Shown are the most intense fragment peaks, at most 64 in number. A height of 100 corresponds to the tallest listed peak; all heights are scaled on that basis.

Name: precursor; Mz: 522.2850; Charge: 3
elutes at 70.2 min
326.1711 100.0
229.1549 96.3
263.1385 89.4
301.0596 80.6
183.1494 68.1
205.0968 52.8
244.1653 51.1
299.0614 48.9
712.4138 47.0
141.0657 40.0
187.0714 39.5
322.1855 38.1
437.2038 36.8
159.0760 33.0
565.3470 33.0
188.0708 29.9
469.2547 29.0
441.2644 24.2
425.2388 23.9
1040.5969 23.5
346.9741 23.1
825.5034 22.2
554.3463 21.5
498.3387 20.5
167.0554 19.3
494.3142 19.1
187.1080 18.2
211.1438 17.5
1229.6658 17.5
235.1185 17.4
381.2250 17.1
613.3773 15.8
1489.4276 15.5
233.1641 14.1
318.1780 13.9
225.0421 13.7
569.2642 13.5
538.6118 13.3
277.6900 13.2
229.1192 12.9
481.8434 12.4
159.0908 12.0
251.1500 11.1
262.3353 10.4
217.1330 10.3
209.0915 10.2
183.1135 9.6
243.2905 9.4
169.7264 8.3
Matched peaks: 244.1653 = y2, 381.2250 = y3, 494.3142 = y4, 565.3470 = y5, 712.4138 = y6, 825.5034 = y7, 187.0714 = b2, 159.0760 = a2
Candidate: ADEPIDVLFALHPK
Certainty: 0.99
Alternatives: none
Share of listed intensity explained: 18%
Protein match: Protein DJ-1 (MMYC01_208956, A0A175VSX9)
Specificity: one end was not made by the enzyme
Residues whose order the peaks leave open: A1-D2, E3-V7, P13-K14

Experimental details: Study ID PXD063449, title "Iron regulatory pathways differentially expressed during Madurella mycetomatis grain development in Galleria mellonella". The sample material stems from Madurella mycetomatis. Proteins were digested with trypsin. The instrument was Q Exactive, and the fragmentation method was HCD.